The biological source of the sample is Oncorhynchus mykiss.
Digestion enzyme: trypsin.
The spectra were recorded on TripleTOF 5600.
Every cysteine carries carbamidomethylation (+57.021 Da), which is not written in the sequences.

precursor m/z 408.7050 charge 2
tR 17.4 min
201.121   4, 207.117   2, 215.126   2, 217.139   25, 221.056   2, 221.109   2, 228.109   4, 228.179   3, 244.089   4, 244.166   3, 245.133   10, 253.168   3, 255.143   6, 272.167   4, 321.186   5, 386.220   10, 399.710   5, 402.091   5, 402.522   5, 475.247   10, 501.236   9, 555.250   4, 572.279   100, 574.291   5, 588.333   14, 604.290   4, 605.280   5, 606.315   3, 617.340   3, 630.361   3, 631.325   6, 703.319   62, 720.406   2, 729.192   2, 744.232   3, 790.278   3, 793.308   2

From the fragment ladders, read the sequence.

The precursor, m/z 408.7050 with charge state 2+, has neutral mass 815.395 Da.

y ladder from the C-terminus, baseline water + proton = 19.018:
y2 272.167: +253.149 = a gap that may be P + R (this step gives no order)
y3 386.220: +114.053 = N
y4 501.236: +115.016 = D
y5 572.279: +71.043 = A
y6 703.319: +131.040 = M
Intact peptide (MH+) less the final y ion: 113.08 = L/I

These singly charged ions give only part of the sequence: LMADN[253.149 Da]. L stands for leucine or isoleucine, which have the same mass.

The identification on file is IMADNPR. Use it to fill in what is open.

PR accounts for the 253.149 gap (calc. 253.154).
Whole peptide: calculated 815.396 Da, measured 815.395.

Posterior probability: 99%
Assignments: 217.14 (a2), 245.13 (b2), 255.14 (y2-NH3), 272.17 (y2), 386.22 (y3), 501.24 (y4), 555.25 (y5-NH3), 572.28 (y5), 703.32 (y6)